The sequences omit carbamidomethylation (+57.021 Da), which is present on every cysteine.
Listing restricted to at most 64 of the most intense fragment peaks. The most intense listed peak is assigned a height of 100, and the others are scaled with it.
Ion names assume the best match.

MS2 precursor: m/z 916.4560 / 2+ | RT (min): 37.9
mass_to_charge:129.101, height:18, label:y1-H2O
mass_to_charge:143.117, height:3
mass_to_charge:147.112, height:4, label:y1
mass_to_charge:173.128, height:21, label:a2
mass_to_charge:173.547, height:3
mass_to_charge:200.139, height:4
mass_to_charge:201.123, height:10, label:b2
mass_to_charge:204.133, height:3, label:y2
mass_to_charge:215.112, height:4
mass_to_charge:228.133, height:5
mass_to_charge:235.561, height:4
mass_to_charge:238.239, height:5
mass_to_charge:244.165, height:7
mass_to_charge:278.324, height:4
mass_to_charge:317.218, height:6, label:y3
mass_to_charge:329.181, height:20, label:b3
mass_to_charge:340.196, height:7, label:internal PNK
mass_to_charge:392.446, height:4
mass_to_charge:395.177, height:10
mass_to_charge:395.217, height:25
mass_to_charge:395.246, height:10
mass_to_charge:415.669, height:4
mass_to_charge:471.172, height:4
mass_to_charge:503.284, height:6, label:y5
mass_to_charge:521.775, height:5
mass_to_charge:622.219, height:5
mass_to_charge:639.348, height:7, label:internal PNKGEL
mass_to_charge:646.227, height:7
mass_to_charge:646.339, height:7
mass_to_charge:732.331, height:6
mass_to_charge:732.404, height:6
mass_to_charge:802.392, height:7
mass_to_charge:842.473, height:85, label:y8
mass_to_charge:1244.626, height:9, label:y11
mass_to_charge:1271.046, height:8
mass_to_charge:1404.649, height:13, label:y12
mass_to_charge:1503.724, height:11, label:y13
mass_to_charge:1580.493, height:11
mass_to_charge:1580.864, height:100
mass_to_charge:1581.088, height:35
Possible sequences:
1. TVQVCECIPNKGELGK (99%)
PTMs: only the fixed ones; Chemical formula: C76H130N22O26S2; Calculated mass: 1830.8968 Da; Observed mass: 1830.897 Da

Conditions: The biological material was derived from Schistosoma mansoni. Experimental condition: material: esophageal fragment of adult worm; time: adult, 45 days after mouse infection. Cleaved with trypsin. Recorded on Q Exactive HF.